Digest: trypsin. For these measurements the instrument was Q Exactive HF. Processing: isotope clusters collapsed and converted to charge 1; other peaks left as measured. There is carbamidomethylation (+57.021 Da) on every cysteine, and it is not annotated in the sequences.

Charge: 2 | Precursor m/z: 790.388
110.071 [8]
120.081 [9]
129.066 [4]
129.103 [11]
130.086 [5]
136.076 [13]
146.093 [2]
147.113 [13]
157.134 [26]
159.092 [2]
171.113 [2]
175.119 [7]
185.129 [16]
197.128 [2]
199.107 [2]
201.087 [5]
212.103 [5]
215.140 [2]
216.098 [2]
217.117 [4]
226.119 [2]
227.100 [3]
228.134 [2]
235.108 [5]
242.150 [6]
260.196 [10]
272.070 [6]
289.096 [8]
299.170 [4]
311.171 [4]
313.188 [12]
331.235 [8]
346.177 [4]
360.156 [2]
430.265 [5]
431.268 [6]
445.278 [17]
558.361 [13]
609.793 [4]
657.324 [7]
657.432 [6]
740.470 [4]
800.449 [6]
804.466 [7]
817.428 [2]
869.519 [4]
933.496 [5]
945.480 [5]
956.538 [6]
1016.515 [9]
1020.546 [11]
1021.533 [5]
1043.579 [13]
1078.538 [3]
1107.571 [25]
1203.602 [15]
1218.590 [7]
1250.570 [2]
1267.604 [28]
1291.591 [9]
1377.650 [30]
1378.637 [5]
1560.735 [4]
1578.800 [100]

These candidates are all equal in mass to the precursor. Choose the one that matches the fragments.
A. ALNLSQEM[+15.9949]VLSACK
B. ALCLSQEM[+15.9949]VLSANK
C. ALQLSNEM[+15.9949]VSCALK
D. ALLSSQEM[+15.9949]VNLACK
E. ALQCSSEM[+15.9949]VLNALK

It is E, ALQCSSEM[+15.9949]VLNALK. b and y ions matched: 3 for A, 2 for B, 6 for C, 2 for D and 12 for E.

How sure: fairly confident
Assigned peaks:
y1-H2O: 129.103
y1-NH3: 130.086
y1: 147.113
a2: 157.134
b2: 185.129
int(LN): 228.134
int(LQ): 242.150
y2: 260.196
int(QC): 289.096
int(LNA): 299.170
b3: 313.188
y3: 331.235
y4: 445.278
y5: 558.361
y6: 657.432
y7-CH4SO: 740.470
y7: 804.466
y9-CH4SO: 956.538
y9: 1020.546
y10-CH4SO: 1043.579
y10: 1107.571
y11-CH4SO: 1203.602
y11-NH3: 1250.570
y11: 1267.604
y12-H2O: 1377.650
y12-NH3: 1378.637